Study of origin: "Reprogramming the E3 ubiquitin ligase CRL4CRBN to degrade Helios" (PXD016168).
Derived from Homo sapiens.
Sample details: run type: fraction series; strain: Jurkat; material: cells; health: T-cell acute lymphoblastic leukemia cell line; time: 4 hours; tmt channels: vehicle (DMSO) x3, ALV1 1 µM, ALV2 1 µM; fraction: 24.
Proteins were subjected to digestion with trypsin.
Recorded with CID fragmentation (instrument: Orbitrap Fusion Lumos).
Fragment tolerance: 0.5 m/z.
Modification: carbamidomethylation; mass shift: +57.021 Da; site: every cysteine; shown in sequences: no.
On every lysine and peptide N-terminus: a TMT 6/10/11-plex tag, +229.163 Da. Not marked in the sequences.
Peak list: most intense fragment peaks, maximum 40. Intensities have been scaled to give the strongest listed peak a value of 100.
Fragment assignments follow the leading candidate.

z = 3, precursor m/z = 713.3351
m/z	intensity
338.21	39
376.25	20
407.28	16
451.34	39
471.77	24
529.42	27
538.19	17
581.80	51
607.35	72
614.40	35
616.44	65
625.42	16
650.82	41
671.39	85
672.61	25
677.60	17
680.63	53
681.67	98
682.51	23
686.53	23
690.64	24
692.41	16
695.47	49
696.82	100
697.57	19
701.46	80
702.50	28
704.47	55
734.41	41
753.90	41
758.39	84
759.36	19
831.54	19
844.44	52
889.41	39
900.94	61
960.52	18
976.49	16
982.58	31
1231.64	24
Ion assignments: 338.21 = y2 | 451.34 = y3 | 529.42 = b8-H2O²⁺ | 538.19 = b8²⁺ | 581.80 = b9²⁺ | 614.40 = y4 | 616.44 = b4 | 625.42 = b10²⁺ | 671.39 = y5 | 734.41 = b12²⁺ | 753.90 = b13-H2O²⁺ | 758.39 = y6 | 759.36 = y6 iso1 | 831.54 = b6 | 844.44 = b14²⁺ | 889.41 = y7 | 900.94 = b15²⁺ | 960.52 = b7 | 976.49 = y8 | 982.58 = b16²⁺ | 1231.64 = b10-H2O
Likeliest peptide: EVSANTEDSSMSGYLYR (prob. 0.99)
Mods: only the fixed ones | Chemical formula: C87[13C]4H141N22[15N]O34S | Monoisotopic mass: 2136.9837 Da | Share of listed intensity explained: 51% | Cleavages seen: 12 of 16 | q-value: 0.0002 | Protein match: FYVE, RhoGEF and PH domain-containing protein 6 (FGD6, Q6ZV73) | Protein positions: 1326-1342 | Organism: Homo sapiens | Stretches of unproven order: E1-A4, N5-T6